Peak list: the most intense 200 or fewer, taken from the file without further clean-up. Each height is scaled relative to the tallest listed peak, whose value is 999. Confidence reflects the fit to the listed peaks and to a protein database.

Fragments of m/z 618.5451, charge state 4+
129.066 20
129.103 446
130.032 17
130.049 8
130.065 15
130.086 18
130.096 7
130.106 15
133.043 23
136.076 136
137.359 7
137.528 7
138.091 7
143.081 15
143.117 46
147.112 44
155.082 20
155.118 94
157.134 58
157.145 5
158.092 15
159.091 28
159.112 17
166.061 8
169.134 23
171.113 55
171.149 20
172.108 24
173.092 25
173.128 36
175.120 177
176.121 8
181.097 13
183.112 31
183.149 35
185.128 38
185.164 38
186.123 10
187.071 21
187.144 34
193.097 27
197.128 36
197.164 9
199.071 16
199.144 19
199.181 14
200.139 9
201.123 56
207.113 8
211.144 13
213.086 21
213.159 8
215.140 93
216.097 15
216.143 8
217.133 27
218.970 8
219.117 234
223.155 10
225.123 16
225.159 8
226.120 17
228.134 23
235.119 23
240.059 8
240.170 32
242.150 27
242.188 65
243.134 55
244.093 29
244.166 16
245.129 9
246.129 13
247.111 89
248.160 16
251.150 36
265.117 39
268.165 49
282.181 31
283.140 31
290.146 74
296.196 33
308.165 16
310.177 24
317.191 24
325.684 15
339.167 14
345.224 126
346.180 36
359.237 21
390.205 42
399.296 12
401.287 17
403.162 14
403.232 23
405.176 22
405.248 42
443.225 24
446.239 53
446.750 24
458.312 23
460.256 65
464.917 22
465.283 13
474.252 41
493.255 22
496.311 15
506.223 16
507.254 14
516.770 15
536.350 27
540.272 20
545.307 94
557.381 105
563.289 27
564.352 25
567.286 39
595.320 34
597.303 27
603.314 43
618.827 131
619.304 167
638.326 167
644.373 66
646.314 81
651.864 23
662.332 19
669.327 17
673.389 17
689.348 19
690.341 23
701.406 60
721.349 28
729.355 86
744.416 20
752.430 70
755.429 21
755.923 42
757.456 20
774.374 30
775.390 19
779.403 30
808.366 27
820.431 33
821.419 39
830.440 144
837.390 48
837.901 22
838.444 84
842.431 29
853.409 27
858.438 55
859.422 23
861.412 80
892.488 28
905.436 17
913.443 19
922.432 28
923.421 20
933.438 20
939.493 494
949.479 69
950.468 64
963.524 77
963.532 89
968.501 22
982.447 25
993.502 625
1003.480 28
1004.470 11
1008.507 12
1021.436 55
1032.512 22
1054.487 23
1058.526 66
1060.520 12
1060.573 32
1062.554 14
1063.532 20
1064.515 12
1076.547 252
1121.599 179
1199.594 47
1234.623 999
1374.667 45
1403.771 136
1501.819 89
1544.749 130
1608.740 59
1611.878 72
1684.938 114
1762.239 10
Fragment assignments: 175.12 -> y1 +R, 290.15 -> y2 +D, 403.23 -> y3 +I, 646.31 -> y5 +NE, 774.37 -> y6 +Q, 861.41 -> y7 +S, 1021.44 -> y8 +C(+57.02), 200.14 -> b2 +KA, 325.68 -> b6++, 779.40 -> b7 +E, 390.21 -> b7++, 892.49 -> b8 +I, 446.75 -> b8++, 963.52 -> b9 +A, 1060.57 -> b10 +P, 158.09 -> y1-NH3, 183.11 -> b2-NH3, 595.32 -> b11-H2O++, 133.04 -> imm C(cam), 176.12 -> y1 isotope
Assignment: KAELHAEIAPFGGEC(+57.02)SQNEIDR (0.90)
Mods: carbamidomethylation on C15
Calculated mass: 2470.1547 Da
Mass error: -1.4 ppm
Bond coverage: 13 of 21
Precursor neutral mass: 2470.151 Da

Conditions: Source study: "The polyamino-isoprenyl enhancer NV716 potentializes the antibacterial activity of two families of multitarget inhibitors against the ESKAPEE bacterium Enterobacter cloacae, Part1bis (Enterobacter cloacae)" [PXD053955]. Sampled organism(s): Enterobacter cloacae. Enzyme: trypsin. MS used: Q Exactive Plus. Note that fragments of known charge are reported as if singly charged.